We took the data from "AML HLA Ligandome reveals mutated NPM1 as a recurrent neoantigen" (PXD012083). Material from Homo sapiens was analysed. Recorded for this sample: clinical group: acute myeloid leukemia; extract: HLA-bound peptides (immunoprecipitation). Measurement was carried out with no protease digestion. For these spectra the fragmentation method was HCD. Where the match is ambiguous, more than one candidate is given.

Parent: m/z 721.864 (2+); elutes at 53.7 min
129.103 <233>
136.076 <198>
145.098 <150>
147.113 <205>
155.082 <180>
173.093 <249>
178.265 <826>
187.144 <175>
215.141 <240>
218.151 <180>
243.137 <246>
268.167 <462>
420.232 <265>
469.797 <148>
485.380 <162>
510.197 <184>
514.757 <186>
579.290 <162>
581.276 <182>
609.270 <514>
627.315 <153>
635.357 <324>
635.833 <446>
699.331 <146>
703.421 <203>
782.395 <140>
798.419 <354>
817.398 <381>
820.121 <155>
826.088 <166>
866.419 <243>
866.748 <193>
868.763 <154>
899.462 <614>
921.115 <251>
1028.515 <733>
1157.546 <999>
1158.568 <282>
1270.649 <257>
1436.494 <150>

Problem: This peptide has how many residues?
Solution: It contains 13 residues.

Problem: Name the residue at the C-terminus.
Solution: The residue is lysine (K).

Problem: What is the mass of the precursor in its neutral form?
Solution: 1441.713 Da = 2 × (m/z − 1.00728).

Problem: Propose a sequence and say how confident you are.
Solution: ATIEETYSKAMAK, probability 0.99

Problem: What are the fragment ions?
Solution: y1-H2O 129.103, immonium Y 136.076, a2 145.098, y1 147.113, b2-H2O 155.082, b2 173.093, int(TI-CO) 187.144, int(TI) 215.141, y2 218.151, int(IE) 243.137, b3-H2O 268.167, y4 420.232, y9²⁺ 514.757, y10²⁺ 579.290, y11-NH3²⁺ 627.315, y6 635.357, y11²⁺ 635.833, y7 798.419, y8 899.462, y9 1028.515, y10 1157.546, y11 1270.649

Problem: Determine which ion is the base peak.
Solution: m/z 1157.546, ion y10, the last 10 residues (EETYSKAMAK), charge 1+.

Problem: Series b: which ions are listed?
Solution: b2.